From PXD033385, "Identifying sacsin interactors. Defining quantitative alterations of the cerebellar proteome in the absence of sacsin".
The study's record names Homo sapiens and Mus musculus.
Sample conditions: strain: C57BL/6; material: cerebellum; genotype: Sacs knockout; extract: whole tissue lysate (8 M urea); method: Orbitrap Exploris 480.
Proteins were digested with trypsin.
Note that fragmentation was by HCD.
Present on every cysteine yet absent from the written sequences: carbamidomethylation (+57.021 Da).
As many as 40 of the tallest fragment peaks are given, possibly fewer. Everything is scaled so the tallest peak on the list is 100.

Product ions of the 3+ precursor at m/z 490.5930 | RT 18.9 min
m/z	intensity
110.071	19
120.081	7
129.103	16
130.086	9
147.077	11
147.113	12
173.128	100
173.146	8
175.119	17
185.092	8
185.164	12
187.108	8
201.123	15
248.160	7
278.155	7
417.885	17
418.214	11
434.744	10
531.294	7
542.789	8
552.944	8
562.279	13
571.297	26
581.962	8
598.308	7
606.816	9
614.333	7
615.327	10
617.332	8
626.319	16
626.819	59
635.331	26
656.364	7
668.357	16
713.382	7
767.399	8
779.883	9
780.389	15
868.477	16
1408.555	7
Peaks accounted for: a2 = 173.128; y11-NH3^2 = 626.819; y11^2 = 635.331; y10^2 = 571.297; immonium H = 110.071; y8 = 868.477; y6 = 668.357; y1-H2O = 129.103; y11-H2O^2 = 626.319; b2 = 201.123; y1 = 147.113; y8^2 = 434.744; y1-NH3 = 130.086; y2-NH3 = 187.108; y5 = 531.294
Suggested sequence: SIQCLTVHRNGGK [very strong, 99%]
Mods: only the fixed ones
Calculated monoisotopic mass: 1468.7569 Da
Cleavages seen: 6 of 12